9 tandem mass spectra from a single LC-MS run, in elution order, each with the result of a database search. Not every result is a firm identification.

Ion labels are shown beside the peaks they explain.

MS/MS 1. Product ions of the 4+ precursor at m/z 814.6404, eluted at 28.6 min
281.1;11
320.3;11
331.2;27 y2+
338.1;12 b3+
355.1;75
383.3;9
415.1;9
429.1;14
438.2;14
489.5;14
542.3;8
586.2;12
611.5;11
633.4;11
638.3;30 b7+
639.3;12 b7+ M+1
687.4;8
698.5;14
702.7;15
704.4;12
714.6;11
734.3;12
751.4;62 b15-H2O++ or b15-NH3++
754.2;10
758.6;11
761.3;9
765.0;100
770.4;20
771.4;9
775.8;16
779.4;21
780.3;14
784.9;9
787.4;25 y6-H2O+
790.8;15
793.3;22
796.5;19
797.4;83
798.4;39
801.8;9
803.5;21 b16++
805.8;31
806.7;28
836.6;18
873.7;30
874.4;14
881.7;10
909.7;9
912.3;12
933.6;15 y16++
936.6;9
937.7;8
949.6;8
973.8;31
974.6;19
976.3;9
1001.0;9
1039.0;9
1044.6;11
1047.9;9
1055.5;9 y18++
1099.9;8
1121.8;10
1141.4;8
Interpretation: SLHGGADGVRPVKDESSHFDADATVEMDRR picked at isotope +1 [70%]; alternatively FFSTEGTHPYDEVTWERRDVVQTNWR [5%]
More than one peptide fits the precursor and some of the fragments.
Observed mass: 3254.532 Da (M+1 peak)

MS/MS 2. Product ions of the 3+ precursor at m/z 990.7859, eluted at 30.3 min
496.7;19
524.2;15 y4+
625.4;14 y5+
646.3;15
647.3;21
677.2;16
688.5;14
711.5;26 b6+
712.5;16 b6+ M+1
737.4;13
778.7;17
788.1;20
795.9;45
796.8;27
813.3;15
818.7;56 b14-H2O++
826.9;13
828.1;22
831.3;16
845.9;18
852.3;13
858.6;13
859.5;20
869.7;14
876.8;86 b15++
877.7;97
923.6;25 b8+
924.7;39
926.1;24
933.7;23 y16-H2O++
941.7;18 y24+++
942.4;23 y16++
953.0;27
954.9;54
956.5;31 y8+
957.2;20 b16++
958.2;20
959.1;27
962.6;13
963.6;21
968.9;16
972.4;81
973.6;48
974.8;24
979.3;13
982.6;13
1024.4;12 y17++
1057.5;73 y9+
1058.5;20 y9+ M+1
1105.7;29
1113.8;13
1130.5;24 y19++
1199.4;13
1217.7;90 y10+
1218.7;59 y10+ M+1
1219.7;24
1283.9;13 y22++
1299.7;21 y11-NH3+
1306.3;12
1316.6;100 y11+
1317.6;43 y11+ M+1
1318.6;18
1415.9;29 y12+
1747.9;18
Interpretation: M[Oxidation]KQGIHPDYHETTVVC[Carbamidomethyl]TC[Carbamidomethyl]GNTFTTR picked at isotope +1 [95%]
Observed mass: 2969.336 Da (M+1 peak)

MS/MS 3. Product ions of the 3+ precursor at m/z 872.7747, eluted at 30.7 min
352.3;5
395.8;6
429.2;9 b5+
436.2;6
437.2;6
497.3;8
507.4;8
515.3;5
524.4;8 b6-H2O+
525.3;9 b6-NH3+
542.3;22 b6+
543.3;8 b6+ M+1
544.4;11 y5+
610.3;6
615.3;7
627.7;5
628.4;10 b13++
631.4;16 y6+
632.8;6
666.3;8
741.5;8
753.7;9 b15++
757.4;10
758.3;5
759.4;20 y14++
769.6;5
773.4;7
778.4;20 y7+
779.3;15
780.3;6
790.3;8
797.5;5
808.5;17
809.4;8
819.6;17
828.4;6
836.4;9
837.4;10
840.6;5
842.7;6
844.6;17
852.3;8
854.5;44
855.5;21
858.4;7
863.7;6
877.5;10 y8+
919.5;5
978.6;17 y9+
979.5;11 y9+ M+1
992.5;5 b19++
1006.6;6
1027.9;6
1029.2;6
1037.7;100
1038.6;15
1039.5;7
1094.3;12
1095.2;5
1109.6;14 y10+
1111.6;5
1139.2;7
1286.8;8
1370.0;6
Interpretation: AAASQLPPHSHGTIHMTVFSPASNR picked at isotope +2 [90%]
Observed mass: 2615.302 Da (M+2 peak)

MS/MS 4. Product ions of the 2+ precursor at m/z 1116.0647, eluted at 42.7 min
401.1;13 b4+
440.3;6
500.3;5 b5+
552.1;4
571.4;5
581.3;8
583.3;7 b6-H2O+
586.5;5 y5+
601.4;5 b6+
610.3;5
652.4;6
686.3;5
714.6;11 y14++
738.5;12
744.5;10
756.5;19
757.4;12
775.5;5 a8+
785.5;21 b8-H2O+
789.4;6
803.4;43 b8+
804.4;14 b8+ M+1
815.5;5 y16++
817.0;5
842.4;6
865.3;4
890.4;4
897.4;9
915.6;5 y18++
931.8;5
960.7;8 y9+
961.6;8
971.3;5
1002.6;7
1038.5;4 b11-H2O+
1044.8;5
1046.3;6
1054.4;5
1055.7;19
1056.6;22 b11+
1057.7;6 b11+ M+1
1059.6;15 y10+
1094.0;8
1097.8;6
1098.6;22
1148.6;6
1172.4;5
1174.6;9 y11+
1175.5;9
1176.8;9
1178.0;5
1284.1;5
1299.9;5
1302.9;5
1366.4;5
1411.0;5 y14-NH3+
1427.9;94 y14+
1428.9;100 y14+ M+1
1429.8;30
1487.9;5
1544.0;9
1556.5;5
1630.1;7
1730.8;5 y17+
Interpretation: VADDVTSDPGVDVTTGDVALRK picked at isotope +1 [90%]
Observed mass: 2230.115 Da (M+1 peak)

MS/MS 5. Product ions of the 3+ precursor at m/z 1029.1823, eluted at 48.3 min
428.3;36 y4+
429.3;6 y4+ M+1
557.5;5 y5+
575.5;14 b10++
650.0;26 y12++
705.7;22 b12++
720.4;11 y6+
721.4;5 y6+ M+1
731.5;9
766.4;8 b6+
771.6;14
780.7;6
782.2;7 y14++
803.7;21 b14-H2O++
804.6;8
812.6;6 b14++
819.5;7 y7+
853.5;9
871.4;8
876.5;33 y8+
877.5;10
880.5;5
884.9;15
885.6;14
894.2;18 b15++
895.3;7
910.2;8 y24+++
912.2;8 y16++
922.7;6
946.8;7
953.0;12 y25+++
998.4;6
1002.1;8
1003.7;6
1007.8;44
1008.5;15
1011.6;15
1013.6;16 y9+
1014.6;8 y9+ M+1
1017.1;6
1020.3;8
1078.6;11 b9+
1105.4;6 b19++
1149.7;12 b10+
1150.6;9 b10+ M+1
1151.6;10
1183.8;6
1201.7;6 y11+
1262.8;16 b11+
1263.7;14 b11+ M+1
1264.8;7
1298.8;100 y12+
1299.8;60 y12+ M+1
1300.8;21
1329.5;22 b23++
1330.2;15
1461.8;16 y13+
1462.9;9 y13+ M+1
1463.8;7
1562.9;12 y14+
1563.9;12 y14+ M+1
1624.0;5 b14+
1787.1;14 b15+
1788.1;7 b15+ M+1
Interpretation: IDEHRDQLAAIM[Oxidation]ITYPSTHGVYEPGVR picked at isotope +1 [90%]; alternatively IDEHRDQ[Deamidated]LAAIM[Oxidation]ITYPSTHGVYEPGVR [10%]
Deamidation and a 13C precursor both add about 1 Da.
Observed mass: 3084.525 Da (M+1 peak)

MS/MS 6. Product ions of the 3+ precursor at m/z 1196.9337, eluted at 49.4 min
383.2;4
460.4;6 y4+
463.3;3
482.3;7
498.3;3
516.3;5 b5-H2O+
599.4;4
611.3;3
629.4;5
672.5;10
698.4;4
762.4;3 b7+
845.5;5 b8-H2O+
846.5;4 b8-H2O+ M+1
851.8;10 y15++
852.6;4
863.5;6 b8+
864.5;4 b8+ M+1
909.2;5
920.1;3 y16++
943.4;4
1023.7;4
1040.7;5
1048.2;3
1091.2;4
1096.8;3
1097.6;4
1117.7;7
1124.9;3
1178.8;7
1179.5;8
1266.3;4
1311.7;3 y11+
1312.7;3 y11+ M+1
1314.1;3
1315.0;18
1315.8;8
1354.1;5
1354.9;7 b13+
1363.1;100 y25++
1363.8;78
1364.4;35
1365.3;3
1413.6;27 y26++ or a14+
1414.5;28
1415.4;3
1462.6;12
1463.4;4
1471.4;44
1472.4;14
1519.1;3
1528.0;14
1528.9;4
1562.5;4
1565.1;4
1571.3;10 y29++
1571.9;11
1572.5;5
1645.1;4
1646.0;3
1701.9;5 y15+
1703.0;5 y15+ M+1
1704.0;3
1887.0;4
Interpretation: EAVFSIDTPPPTVSGHLHPGHVFSYTHTDTIAR picked at isotope +2 [90%]
Observed mass: 3587.779 Da (M+2 peak)

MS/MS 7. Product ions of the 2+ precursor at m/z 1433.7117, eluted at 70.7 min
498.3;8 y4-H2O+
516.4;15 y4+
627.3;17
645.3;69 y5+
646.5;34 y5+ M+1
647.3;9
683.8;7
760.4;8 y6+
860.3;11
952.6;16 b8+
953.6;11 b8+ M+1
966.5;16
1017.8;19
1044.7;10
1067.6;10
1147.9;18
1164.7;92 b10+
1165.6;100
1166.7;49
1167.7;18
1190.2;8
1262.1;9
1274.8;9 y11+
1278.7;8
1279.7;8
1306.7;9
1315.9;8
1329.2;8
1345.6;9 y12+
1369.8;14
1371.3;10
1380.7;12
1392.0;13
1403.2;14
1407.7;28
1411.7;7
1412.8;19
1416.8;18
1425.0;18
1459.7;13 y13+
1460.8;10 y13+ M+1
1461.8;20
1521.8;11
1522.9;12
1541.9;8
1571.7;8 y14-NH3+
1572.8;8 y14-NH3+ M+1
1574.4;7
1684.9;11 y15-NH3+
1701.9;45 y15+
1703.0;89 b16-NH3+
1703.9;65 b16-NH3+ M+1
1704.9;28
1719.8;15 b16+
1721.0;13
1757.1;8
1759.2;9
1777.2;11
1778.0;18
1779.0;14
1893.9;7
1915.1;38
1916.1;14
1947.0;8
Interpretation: MTSYISLRPDLENAGATWVDEELVR picked at isotope +1 [65%]; alternatively MTSYISLRPDLEN[Deamidated]AGATWVDEELVR [25%]
Deamidation and a 13C precursor both add about 1 Da.
Observed mass: 2865.409 Da (M+1 peak)

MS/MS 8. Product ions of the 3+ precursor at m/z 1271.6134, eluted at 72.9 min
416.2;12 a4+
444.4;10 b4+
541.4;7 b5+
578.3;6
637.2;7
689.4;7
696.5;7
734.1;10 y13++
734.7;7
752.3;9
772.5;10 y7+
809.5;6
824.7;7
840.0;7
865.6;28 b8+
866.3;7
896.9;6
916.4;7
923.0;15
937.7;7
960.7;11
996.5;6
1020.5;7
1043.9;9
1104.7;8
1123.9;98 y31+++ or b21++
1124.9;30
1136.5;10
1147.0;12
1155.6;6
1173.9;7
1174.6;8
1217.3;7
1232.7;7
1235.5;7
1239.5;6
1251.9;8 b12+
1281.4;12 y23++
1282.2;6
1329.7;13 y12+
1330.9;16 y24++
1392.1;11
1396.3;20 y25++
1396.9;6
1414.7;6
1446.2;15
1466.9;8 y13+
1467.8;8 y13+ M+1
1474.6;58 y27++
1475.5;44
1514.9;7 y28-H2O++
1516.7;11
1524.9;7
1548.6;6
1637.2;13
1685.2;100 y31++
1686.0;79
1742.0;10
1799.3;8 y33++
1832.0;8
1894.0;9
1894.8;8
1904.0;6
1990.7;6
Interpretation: SQDLPPQVGVMVEYTGEDTEAVHGVC[Carbamidomethyl]LQIAAMNPR picked at isotope +1 [25%]; alternatively SQDLPPQVGVMVEYTGEDTEAVHGVC[Carbamidomethyl]LQ[Deamidated]IAAMNPR [10%]; alternatively SQDLPPQ[Deamidated]VGVMVEYTGEDTEAVHGVC[Carbamidomethyl]LQIAAMNPR [10%]
Observed mass: 3811.818 Da (M+1 peak)

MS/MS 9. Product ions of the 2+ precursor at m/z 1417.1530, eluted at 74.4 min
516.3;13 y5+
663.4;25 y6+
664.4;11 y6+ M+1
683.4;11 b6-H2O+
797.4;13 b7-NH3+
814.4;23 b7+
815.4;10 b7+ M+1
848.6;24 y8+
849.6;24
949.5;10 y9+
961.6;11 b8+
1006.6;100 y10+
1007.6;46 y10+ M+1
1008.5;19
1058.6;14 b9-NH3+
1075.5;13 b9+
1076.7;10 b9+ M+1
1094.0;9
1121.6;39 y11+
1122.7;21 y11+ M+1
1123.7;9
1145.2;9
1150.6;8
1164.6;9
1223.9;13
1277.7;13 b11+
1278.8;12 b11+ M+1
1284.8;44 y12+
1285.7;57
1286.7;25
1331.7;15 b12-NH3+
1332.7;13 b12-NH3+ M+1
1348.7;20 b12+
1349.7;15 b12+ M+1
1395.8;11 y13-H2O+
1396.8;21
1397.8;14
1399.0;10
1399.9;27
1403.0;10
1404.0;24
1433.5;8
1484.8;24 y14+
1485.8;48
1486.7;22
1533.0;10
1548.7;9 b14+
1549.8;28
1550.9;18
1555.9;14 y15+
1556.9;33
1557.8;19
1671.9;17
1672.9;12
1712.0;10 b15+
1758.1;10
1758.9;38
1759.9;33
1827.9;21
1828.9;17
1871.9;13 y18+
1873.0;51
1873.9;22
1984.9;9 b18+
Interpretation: TGVWQEIFNSDAAEYDGTGQFGNLGR picked at isotope +1 [85%]
Observed mass: 2832.291 Da (M+1 peak)

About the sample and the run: Sample species: Cutibacterium granulosum DSM 20700. Enzyme used for proteolysis: trypsin. Instrument: Orbitrap Fusion Lumos (fragmentation by CID). Fragment masses are of low resolution, good to about 0.5 m/z.